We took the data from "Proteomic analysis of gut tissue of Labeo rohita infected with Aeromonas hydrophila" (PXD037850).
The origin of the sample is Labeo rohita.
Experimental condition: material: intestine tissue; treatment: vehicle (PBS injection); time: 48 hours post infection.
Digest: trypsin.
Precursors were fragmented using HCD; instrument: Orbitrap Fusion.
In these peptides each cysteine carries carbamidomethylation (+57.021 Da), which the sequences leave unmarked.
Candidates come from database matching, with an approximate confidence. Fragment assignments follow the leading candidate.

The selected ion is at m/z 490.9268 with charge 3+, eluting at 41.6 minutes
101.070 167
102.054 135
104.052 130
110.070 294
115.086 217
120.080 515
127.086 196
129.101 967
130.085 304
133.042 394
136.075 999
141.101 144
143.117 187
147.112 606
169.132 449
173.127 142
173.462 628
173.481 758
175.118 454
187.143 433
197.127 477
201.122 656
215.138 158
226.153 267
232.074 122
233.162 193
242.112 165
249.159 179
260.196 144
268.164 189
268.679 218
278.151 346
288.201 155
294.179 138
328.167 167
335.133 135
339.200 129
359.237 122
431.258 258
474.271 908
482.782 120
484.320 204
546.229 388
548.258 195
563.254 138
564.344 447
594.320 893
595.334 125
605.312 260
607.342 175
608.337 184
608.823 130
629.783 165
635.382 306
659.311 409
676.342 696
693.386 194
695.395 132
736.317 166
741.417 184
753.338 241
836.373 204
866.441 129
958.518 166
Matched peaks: 147.112 = y1 | 278.151 = y2 | 474.271 = y4 | 605.312 = y5 | 676.342 = y6 | 836.373 = y7 | 564.344 = b6 | 635.382 = b7 | 866.441 = b9 | 129.101 = y1-H2O | 130.085 = y1-NH3 | 659.311 = y6-NH3 | 141.101 = a2 | 268.164 = internal-PVA | 328.167 = internal-MPV | 339.200 = internal-PVAA | 104.052 = immonium M | 133.042 = immonium C(cam)
Suggested sequence: APKPVAACAMPVMK
Confidence: 99%
Alternatives: none found
Molecular formula: C64H111N17O16S3 | Error: +2.0 ppm | Share of listed intensity explained: 35% | Observed mass: 1469.759 Da | Order not shown by the fragments: A1-A6, P11-V12